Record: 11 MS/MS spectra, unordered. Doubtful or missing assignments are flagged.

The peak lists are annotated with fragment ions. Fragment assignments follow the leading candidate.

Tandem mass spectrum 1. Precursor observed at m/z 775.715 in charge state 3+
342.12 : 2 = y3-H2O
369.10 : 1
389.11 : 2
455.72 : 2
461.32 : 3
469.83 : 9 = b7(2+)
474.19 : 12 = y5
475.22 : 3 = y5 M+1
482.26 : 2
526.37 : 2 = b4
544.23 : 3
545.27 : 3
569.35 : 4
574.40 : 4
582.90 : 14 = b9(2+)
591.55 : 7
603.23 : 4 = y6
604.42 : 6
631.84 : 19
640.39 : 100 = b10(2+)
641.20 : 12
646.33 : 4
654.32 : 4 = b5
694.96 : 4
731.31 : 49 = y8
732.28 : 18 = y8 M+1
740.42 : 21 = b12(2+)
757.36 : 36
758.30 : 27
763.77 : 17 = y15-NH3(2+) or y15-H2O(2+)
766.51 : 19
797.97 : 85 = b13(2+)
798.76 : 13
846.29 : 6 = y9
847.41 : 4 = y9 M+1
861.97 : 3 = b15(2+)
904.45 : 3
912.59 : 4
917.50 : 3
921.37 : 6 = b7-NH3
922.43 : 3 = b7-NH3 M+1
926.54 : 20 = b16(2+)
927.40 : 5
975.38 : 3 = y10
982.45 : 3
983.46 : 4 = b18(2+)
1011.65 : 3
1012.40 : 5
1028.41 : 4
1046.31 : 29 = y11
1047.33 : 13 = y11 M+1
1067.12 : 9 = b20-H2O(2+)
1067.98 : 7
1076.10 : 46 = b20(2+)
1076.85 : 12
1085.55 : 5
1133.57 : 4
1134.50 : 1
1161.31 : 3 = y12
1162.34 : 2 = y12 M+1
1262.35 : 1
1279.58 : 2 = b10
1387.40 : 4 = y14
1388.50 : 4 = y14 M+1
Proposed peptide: RLQQQQRPEDAEDGAEGGGKR
Posterior probability: 0.99
Competing matches: none close
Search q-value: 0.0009

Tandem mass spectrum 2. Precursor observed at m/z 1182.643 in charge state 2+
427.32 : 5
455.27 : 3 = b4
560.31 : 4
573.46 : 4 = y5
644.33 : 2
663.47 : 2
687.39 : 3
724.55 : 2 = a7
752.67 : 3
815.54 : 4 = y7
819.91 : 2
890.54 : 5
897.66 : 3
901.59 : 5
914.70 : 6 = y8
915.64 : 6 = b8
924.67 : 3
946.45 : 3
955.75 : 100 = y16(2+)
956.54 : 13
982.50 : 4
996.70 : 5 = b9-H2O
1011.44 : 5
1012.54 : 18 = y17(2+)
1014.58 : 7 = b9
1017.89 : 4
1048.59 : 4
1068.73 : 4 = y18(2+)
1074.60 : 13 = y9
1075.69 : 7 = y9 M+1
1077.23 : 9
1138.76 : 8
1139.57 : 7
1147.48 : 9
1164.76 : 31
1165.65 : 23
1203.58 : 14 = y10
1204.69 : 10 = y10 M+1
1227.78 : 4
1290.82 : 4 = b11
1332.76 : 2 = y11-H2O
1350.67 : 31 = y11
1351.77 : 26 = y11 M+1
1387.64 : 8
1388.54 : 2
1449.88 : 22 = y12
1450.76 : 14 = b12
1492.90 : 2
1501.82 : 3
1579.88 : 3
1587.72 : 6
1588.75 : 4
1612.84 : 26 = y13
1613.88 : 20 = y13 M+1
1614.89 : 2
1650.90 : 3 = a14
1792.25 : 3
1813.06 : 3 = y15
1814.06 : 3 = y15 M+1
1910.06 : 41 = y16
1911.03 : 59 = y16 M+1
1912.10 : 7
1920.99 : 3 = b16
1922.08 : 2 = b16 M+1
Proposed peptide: IDLIPSLYVFEC[+57.0215]VELELALK
Posterior probability: 0.99
Competing matches: none close
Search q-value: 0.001

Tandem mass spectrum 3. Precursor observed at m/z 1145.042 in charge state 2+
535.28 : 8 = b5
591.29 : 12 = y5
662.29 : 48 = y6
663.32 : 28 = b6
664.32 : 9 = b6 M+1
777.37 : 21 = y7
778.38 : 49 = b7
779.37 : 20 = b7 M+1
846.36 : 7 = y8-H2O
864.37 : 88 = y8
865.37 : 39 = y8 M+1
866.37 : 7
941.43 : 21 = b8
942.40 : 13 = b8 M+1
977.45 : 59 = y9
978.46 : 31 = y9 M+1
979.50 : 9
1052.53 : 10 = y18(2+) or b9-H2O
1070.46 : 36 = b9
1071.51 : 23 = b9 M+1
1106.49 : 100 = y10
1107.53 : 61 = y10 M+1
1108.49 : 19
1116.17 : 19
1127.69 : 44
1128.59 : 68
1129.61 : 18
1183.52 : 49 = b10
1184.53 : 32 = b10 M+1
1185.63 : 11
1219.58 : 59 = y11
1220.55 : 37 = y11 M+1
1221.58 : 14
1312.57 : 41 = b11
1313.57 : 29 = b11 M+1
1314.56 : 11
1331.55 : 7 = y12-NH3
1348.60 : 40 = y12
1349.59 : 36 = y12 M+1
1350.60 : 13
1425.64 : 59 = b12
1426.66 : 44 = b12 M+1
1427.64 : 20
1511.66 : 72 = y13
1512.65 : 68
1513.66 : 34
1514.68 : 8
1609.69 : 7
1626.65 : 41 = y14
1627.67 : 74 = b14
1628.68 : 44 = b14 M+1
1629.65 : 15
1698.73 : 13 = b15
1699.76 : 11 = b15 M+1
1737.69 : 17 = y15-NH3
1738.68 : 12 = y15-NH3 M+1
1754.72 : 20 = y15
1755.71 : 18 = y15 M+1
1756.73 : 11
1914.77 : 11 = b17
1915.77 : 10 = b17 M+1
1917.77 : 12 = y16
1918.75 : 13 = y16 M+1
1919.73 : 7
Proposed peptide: GKVSYQDYEIEISDASEVEK
Posterior probability: 0.99
Competing matches: none close
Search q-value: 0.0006

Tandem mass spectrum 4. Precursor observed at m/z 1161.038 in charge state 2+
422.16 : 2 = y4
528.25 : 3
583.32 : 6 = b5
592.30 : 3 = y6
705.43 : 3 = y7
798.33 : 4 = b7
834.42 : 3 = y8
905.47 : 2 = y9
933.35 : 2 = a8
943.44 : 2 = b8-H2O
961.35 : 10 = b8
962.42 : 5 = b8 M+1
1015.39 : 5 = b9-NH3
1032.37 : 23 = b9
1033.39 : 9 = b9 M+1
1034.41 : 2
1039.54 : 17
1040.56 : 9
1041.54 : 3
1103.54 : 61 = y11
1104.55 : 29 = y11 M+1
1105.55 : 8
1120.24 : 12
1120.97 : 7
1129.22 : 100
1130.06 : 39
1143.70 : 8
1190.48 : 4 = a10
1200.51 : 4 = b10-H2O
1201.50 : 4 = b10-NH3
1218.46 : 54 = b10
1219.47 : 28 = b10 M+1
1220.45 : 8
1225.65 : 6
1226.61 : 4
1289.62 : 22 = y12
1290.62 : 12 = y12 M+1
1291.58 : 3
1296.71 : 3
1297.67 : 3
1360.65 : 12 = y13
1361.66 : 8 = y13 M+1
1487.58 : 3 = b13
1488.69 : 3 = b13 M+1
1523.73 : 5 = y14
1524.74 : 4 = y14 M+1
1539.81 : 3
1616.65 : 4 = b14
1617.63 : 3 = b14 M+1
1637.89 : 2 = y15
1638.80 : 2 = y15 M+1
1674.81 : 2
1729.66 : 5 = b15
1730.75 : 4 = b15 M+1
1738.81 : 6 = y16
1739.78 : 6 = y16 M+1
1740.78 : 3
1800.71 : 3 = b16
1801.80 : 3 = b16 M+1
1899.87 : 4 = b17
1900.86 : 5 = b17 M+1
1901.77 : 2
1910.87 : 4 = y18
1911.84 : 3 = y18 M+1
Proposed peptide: HLC[+57.0215]GDTNYAWPTAEIAVM[+15.9949]GAK
Posterior probability: 0.99
Competing matches: none close
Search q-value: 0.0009

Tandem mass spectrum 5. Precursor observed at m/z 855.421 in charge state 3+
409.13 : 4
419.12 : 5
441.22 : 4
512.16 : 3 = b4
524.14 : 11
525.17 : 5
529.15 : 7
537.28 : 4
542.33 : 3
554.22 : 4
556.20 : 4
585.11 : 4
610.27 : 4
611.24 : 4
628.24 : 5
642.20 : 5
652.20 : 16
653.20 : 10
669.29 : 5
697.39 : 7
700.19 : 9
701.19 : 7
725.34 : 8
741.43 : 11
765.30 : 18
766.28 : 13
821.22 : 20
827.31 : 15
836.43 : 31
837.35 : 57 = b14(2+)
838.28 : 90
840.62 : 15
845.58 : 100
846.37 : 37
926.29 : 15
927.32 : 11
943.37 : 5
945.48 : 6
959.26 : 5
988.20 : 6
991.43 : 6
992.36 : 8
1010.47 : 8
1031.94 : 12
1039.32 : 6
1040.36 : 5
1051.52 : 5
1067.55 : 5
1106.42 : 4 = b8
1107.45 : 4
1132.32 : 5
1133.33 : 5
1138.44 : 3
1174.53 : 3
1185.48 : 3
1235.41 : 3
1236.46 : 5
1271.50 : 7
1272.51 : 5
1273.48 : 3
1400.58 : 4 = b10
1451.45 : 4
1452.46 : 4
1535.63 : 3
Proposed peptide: HC[+57.0215]LTFFYHMYGGGTGLLSVYLK
Posterior probability: 0.45
Competing matches: none close

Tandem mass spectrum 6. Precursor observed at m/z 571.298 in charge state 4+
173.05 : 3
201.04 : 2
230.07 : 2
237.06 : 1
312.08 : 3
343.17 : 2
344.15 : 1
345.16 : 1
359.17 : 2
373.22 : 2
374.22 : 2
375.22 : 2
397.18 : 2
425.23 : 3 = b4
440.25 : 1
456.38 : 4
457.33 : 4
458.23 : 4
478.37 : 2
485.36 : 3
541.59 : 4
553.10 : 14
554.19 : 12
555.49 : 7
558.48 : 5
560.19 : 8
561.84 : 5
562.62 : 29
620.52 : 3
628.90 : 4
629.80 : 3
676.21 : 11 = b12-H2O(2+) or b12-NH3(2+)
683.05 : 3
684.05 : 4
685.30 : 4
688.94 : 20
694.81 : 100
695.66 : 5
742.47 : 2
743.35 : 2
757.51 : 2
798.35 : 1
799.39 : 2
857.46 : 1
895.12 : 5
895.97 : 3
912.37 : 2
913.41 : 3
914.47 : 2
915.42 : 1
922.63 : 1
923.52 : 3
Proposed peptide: VLDPEEDLLC[+57.0215]IAKTFSYLR
Posterior probability: 0.90
Competing matches: none close
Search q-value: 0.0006

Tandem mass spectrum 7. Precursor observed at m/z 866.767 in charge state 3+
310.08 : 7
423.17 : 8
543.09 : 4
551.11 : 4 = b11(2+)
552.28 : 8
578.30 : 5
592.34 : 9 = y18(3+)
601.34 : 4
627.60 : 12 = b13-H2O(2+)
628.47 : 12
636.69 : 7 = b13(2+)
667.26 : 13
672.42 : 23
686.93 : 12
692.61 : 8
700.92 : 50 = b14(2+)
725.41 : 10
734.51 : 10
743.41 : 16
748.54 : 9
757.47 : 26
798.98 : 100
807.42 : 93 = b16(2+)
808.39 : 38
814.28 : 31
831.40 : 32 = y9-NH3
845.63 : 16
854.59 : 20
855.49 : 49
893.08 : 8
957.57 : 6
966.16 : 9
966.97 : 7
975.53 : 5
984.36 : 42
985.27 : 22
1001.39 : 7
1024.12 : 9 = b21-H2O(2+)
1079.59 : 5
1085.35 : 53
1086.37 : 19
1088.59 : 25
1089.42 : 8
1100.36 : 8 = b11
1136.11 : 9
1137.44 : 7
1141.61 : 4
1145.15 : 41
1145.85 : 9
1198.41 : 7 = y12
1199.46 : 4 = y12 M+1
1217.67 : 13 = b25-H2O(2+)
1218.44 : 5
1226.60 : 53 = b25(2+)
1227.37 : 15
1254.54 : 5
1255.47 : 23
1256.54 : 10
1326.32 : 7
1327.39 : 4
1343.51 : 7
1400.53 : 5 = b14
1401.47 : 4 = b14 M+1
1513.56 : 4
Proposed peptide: AQLAKNAKTSSNGENVHLGSGDGQSK
Posterior probability: 0.90
Competing matches: none close
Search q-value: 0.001

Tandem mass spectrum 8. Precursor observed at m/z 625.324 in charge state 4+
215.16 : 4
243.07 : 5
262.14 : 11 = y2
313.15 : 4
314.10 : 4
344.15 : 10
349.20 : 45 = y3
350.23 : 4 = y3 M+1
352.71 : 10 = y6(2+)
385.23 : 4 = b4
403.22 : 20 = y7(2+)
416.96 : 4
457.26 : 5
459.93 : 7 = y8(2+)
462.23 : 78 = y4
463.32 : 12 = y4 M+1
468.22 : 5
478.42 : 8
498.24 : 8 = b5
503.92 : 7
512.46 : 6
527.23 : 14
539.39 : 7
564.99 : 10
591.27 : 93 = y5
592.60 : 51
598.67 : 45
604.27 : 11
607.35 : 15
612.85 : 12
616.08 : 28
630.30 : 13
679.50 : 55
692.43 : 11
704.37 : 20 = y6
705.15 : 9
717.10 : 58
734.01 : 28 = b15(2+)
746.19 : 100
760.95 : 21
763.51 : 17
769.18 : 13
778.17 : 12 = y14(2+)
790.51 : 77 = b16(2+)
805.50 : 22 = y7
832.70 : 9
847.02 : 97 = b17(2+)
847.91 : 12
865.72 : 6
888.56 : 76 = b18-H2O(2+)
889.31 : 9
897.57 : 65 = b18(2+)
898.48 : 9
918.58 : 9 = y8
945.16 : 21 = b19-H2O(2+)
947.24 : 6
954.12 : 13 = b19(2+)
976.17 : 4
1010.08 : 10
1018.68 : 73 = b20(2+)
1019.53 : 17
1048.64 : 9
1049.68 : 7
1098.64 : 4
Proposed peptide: AQNAIAGEGMGISHELITLEISSR picked at isotope +1
Posterior probability: 0.90
Competing matches: none close

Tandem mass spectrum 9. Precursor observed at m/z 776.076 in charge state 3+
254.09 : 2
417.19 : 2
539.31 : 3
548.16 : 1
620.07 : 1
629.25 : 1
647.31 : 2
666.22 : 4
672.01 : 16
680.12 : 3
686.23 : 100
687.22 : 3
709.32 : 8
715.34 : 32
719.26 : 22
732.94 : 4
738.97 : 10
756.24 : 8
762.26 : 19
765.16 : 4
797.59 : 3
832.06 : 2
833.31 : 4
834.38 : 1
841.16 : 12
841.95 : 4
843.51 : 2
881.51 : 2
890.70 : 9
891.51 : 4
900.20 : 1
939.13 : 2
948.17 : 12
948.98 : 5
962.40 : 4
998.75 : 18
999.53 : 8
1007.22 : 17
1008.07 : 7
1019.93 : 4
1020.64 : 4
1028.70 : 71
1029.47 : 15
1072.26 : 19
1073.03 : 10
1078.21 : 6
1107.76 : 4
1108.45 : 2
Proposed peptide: none found

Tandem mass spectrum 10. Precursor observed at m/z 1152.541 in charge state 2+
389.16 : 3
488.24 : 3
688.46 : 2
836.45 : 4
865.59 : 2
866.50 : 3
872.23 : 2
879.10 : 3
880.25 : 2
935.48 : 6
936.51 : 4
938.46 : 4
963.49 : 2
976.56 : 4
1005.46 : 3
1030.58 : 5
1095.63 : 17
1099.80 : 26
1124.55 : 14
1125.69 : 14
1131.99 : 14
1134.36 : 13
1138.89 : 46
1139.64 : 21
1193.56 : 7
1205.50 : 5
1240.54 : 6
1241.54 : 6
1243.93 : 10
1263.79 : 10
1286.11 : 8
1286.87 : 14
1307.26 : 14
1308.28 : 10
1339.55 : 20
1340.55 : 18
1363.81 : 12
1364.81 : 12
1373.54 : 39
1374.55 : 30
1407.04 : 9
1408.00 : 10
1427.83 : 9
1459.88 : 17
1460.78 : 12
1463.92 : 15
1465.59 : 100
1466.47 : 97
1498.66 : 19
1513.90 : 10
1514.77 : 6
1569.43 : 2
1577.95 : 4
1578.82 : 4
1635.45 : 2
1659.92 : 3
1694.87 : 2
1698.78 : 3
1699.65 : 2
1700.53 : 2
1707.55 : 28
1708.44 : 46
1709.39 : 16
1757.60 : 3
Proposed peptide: unassigned

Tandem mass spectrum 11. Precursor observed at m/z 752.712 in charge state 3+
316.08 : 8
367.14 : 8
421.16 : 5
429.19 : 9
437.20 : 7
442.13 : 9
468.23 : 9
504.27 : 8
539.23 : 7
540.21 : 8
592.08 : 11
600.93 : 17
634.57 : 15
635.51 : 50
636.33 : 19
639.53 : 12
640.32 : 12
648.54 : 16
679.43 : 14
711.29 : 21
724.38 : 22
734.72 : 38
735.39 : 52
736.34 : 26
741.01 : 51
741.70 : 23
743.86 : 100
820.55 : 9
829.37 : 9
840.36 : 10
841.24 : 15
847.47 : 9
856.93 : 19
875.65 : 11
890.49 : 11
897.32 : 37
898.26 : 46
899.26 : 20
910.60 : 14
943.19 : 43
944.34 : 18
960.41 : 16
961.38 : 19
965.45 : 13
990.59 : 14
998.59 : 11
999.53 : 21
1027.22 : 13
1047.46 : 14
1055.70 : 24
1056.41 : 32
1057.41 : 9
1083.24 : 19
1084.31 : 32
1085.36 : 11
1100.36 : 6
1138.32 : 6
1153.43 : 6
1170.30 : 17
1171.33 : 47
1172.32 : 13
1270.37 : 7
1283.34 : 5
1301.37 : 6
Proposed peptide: unknown

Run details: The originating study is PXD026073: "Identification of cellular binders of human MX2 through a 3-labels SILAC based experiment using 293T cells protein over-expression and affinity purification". Material from Homo sapiens was analysed. Proteins were proteolysed with trypsin. The data come from LTQ Orbitrap Velos. MS2 resolution: low (0.5 m/z tolerance).